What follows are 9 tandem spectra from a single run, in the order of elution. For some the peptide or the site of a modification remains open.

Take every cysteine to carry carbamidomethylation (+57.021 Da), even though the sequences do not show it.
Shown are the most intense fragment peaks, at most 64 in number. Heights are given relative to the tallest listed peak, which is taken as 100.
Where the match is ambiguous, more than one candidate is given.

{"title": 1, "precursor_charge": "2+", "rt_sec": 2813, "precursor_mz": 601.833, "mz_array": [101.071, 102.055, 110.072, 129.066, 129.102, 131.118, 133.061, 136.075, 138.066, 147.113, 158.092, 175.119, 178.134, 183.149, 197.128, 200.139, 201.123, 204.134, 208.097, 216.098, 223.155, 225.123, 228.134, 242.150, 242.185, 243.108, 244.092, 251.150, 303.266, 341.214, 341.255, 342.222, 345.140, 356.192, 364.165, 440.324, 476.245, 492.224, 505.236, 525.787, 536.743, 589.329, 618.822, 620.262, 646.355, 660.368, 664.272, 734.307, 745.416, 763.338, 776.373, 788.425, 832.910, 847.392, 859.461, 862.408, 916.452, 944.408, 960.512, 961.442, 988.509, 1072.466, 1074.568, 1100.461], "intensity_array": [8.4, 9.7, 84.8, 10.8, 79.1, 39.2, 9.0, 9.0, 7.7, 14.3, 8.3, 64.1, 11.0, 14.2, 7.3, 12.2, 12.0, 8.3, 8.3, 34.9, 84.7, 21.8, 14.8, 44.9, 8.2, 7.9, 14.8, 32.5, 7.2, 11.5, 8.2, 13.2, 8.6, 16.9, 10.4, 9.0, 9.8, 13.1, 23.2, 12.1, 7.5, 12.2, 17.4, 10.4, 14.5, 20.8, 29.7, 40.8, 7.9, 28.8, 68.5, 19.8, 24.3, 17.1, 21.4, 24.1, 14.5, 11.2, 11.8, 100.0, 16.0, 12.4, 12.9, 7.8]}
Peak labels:
  147.113 y1
  204.134 y2
  364.165 y3
  492.224 y5
  664.272 y7
  763.338 y8
  862.408 y9
  1074.568 y11
  242.185 b2
  341.255 b3
  440.324 b4
  129.102 y1-H2O
Leading candidate: KLVVVGDGACGK (strong, 90%)
Intensity explained: 18%; Bond coverage: 9 of 11

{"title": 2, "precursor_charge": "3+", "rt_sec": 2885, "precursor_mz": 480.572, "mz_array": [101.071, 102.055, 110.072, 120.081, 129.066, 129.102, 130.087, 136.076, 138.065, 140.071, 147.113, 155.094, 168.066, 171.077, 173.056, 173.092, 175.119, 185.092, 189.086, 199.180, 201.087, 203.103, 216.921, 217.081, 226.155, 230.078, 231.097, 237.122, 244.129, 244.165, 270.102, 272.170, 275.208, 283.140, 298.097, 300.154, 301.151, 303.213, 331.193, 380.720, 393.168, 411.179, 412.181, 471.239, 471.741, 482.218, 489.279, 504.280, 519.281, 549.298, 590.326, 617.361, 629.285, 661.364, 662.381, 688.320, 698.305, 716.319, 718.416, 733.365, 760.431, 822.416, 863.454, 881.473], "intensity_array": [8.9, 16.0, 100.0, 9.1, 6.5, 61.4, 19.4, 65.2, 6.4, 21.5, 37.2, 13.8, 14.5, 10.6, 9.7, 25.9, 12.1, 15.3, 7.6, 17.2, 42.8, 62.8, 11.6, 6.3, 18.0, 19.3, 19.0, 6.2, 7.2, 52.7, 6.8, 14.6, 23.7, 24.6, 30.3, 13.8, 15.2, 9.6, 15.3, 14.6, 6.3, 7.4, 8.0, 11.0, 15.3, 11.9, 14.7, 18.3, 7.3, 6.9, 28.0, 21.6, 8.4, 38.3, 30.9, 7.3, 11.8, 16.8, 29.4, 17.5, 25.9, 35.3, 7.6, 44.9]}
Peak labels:
  147.113 y1
  275.208 y2
  504.280 y4
  617.361 y5
  718.416 y6
  881.473 y7
  519.281 y9^2+
  231.097 b2
  129.102 y1-H2O
  130.087 y1-NH3
  244.129 y4-NH3^2+
  863.454 y7-H2O
  203.103 a2
  230.078 int. GDG
  102.055 imm(E)
  136.076 imm(Y)
Leading candidate: TEGDGVYTLNDKK (very strong, 99%)
Intensity explained: 35%; Bond coverage: 8 of 12
Probably co-isolated: HCLAFSPK (2+), giving y2 244.165, b2 298.097, b3 411.179, b4 482.218, b5 629.285, b6 716.319, y7 822.416

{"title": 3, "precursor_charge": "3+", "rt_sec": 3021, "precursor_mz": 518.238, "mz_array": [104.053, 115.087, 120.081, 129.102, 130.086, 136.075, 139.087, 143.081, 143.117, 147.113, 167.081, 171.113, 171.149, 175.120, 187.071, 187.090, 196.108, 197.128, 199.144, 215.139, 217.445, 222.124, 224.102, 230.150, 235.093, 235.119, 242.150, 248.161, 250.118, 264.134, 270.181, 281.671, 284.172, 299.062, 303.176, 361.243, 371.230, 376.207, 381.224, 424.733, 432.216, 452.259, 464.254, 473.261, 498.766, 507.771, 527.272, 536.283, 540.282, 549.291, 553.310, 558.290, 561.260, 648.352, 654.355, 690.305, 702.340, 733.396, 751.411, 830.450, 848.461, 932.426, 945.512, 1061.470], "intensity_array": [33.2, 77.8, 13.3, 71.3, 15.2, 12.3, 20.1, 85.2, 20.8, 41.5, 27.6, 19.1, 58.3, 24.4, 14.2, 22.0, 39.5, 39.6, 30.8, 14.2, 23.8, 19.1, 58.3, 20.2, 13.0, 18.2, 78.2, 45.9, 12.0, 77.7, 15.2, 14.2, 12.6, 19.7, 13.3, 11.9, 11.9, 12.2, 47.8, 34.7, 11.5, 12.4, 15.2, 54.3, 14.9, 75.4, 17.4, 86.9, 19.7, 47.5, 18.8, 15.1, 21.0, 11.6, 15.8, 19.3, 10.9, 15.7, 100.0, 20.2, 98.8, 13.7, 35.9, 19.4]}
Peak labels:
  175.120 y1
  303.176 y2
  432.216 y3
  561.260 y4
  690.305 y5
  932.426 y7
  1061.470 y8
  235.093 a2
  104.053 imm(M)
Leading candidate: MMTKEELEEEQR (strong, 90%)
Intensity explained: 8%; Bond coverage: 7 of 11

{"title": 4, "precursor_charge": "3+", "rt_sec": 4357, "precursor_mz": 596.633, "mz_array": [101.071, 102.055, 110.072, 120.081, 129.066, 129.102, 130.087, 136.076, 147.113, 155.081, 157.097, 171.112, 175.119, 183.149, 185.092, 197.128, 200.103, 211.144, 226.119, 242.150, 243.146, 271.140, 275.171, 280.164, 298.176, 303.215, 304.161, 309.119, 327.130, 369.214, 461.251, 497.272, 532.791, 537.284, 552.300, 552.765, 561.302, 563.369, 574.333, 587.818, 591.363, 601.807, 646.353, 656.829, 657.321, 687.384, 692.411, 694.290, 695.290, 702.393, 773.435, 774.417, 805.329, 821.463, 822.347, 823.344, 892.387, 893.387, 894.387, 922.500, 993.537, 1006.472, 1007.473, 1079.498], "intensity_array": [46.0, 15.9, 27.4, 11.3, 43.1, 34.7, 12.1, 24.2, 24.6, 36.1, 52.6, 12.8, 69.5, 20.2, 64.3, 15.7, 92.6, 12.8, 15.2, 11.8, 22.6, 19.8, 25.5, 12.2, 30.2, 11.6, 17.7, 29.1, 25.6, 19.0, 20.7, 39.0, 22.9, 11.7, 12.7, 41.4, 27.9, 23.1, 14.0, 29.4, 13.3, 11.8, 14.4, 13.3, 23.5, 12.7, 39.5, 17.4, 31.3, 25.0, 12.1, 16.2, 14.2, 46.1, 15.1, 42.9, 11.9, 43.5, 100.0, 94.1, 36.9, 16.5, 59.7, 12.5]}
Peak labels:
  175.119 y1
  304.161 y2
  646.353 y5
  774.417 y6
  537.284 y9^2+
  601.807 y10^2+
  656.829 y11-H2O^2+
  657.321 y11-NH3^2+
  327.130 b3-H2O
  102.055 a1
  101.071 imm(Q)
Leading candidate: ESQLQEADLQVDKER (strong, 90%)
Intensity explained: 15%; Bond coverage: 6 of 14
Probably co-isolated: SPLAQMEEER (2+), giving b2 185.092, b3 298.176, b4 369.214, b5 497.272, y7 892.387

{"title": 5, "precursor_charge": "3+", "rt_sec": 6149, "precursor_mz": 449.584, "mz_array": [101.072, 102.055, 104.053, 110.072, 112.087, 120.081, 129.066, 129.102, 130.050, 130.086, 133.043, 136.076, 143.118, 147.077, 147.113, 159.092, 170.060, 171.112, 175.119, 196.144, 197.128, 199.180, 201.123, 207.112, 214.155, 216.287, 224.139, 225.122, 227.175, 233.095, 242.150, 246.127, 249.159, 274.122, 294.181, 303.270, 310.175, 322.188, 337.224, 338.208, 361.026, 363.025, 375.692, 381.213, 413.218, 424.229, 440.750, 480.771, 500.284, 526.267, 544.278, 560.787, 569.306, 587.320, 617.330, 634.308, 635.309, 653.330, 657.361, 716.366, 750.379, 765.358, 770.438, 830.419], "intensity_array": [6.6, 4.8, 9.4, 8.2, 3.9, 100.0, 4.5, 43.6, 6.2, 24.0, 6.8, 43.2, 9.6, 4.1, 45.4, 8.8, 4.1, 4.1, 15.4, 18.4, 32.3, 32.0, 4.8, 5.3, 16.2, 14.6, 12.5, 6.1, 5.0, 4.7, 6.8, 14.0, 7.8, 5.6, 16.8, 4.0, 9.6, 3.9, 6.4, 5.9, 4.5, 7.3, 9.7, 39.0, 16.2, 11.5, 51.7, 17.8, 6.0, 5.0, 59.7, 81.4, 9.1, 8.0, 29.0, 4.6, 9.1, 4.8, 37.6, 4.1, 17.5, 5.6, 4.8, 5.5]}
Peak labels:
  175.119 y1
  544.278 y5
  424.229 y7^2+
  480.771 y8^2+
  560.787 y9^2+
  617.330 y10^2+
  227.175 b2
  500.284 b4
  526.267 y5-H2O
  830.419 y7-NH3
  199.180 a2
  101.072 imm(Q)
  112.087 imm(R-NH3)
  120.081 imm(F)
  133.043 imm(C(cam))
Leading candidate: ILCLFRPQSGR (strong, 90%)
Intensity explained: 37%; Bond coverage: 6 of 10

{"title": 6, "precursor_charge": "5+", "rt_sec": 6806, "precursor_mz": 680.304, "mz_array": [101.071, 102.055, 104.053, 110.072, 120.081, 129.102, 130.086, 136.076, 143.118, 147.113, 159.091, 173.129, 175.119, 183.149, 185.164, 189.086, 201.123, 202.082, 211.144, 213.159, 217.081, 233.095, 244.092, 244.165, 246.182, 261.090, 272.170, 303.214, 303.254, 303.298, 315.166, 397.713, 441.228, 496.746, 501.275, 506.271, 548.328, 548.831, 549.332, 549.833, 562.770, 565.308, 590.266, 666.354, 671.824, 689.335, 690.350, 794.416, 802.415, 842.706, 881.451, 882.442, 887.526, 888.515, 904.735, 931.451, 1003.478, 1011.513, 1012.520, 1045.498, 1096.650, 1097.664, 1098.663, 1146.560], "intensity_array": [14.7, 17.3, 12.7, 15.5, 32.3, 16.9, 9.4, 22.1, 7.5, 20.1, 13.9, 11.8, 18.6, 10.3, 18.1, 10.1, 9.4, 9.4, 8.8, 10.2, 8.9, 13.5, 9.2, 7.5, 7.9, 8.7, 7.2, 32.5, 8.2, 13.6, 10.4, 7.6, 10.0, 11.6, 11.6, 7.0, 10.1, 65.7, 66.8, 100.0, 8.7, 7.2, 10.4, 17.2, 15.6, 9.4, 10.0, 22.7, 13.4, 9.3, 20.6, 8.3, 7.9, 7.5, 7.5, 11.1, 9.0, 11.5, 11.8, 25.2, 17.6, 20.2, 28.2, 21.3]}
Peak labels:
  175.119 y1
  303.214 y2
  565.308 y4
  666.354 y5
  794.416 y7
  397.713 y7^2+
  881.451 y8
  441.228 y8^2+
  562.770 y10^2+
  233.095 b2
  496.746 y9-NH3^2+
  101.071 imm(Q)
  102.055 imm(E)
  104.053 imm(M)
  110.072 imm(H)
  120.081 imm(F)
  159.091 imm(W)
Leading candidate: MTVAHM[Oxidation]WFDNQIHEADTTEDQSGATFDKR (strong, 90%)
Intensity explained: 27%; Bond coverage: 8 of 28

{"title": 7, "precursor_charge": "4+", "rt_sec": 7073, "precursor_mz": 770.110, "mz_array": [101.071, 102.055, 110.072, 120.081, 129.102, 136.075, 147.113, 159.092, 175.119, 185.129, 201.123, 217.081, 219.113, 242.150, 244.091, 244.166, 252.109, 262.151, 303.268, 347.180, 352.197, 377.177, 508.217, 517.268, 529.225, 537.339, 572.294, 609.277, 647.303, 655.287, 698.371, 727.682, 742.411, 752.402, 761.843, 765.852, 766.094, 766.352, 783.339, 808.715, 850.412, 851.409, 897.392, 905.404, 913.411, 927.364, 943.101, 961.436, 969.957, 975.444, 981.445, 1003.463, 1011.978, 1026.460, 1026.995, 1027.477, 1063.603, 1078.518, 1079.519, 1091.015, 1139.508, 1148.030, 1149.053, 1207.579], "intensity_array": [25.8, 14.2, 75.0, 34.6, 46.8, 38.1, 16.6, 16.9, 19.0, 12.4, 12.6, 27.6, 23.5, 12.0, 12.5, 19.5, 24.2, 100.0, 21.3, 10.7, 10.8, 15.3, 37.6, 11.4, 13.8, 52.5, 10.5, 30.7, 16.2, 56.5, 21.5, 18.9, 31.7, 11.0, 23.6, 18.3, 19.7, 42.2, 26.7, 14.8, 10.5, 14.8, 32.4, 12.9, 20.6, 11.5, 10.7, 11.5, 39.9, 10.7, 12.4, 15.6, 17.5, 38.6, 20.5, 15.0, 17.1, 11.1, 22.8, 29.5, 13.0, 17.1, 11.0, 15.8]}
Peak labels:
  175.119 y1
  262.151 y2
  377.177 y3
  508.217 y4
  655.287 y5
  783.339 y6
  897.392 y7
  1139.508 y9
  1011.978 y16^2+
  252.109 b2
  927.364 b8
  913.411 b15^2+
  609.277 b15^3+
  969.957 b16^2+
  1091.015 b18^2+
  727.682 b18^3+
  1148.030 b19^2+
  1003.463 y16-NH3^2+
  347.180 b3-H2O
  961.436 b16-NH3^2+
  765.852 p-NH3^4+
  217.081 int. ES
  242.150 int. QI
  244.091 int. EN
  101.071 imm(Q)
  102.055 imm(E)
  110.072 imm(H)
  120.081 imm(F)
Leading candidate: HNLCGESEKEQIREDILENQFMDSR (very strong, 99%)
Intensity explained: 52%; Bond coverage: 12 of 24

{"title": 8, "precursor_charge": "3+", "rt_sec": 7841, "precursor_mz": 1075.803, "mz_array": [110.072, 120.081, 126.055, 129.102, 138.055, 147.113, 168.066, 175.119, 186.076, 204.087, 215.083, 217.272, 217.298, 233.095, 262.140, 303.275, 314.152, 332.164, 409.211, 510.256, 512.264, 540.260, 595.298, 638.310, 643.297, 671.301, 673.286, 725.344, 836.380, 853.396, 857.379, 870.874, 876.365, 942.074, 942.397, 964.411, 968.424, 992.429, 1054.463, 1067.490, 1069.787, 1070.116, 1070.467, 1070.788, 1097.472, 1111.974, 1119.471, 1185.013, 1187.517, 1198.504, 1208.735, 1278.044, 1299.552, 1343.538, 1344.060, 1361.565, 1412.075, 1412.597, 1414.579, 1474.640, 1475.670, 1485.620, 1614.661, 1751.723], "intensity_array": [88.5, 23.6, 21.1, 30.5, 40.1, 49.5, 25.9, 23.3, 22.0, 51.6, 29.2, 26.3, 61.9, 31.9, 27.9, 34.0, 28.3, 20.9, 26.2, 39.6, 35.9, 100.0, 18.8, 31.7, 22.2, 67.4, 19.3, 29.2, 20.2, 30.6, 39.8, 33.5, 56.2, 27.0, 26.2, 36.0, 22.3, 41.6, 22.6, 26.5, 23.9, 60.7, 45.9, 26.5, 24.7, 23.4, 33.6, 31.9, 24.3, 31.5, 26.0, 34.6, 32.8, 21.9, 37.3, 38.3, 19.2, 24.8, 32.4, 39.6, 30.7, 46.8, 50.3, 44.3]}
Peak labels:
  147.113 y1
  262.140 y2
  409.211 y3
  510.256 y4
  638.310 y6
  725.344 y7
  853.396 y8
  968.424 y9
  1097.472 y10
  1198.504 y11
  1299.552 y12
  1414.579 y13
  1485.620 y14
  1614.661 y15
  1751.723 y16
  876.365 y16^2+
  1185.013 y21^2+
  1278.044 y22^2+
  1343.538 y23^2+
  1412.075 y24^2+
  233.095 b2
  332.164 b3
  540.260 b5
  671.301 b6
  857.379 b7
  1119.471 b9
  1361.565 b11
  1474.640 b12
  870.874 b14^2+
  129.102 y1-H2O
  836.380 y8-NH3
  215.083 b2-H2O
  314.152 b3-H2O
  512.264 a5
  643.297 a6
  1069.787 p-H2O^3+
  1070.116 p-NH3^3+
  110.072 imm(H)
  120.081 imm(F)
Leading candidate: MTVAHMWFDNQIHEADTTEDQSGATFDK (very strong, 99%)
Intensity explained: 66%; Bond coverage: 23 of 27

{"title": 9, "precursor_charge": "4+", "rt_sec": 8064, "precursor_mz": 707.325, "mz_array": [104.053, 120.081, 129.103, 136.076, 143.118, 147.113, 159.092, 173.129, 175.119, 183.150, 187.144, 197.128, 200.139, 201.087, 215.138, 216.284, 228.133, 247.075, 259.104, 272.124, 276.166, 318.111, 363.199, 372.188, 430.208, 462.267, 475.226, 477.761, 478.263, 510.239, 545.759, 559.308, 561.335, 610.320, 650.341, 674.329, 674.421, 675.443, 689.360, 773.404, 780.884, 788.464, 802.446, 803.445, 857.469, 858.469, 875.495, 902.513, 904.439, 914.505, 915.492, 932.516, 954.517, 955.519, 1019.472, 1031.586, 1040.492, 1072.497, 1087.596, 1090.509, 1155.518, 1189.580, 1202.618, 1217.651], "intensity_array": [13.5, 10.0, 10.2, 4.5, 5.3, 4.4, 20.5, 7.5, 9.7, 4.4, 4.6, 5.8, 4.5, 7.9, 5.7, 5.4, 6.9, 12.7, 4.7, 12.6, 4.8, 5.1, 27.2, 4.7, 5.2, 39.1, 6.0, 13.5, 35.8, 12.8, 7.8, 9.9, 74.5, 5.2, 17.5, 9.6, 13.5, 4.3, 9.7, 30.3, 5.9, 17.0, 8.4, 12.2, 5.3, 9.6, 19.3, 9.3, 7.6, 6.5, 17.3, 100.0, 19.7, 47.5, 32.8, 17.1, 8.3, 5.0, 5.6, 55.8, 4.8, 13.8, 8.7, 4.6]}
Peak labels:
  147.113 y1
  1155.518 y10
  215.138 b2
  129.103 y1-H2O
  197.128 b2-H2O
  187.144 a2
  104.053 imm(M)
  120.081 imm(F)
Leading candidate: LTVQAECPMHLEDFPMDAHSCPLK (weak, 60%); alternatively another sequence or form (weak, 40%)

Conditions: Species sampled: Homo sapiens. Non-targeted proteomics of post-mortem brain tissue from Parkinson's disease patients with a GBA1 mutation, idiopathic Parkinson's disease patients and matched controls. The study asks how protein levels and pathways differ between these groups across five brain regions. The sample: material: brain tissue; clinical group: idiopathic Parkinson's disease. The peptides come from proteins digested with trypsin. Which instrument and fragmentation? Q Exactive HF and HCD.